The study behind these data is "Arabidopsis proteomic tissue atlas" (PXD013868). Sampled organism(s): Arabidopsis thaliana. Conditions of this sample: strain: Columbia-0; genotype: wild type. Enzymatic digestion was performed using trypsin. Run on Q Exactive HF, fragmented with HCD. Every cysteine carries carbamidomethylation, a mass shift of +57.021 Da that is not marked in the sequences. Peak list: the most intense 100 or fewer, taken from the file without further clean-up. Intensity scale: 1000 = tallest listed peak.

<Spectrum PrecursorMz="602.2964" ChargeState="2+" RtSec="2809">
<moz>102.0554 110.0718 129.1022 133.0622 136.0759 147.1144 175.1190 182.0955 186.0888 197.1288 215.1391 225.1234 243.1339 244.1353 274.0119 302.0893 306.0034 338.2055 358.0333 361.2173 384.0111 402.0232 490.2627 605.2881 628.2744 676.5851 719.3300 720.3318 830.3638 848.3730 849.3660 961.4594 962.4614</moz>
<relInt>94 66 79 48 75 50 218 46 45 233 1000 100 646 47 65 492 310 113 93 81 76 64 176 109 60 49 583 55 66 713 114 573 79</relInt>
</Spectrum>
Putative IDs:
1. ELLENDESVR, probability 99%
Calculated mass: 1202.5779 Da
Precursor mass error: +0.3 ppm
Explained intensity: 70%
Backbone bonds with an ion: 7 of 9
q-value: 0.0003
Neutral mass: 1202.578 Da
Peak annotations:
* 215.1391 = a2
* 848.3730 = y7
* 243.1339 = b2
* 719.3300 = y6
* 961.4594 = y8
* 175.1190 = y1
* 490.2627 = y4
* 338.2055 = b3-H2O
* 605.2881 = y5
* 225.1234 = b2-H2O
* 102.0554 = a1
* 361.2173 = y3
* 962.4614 = y8 isotope
* 830.3638 = y7-H2O
* 720.3318 = y6 isotope
* 244.1353 = b2 isotope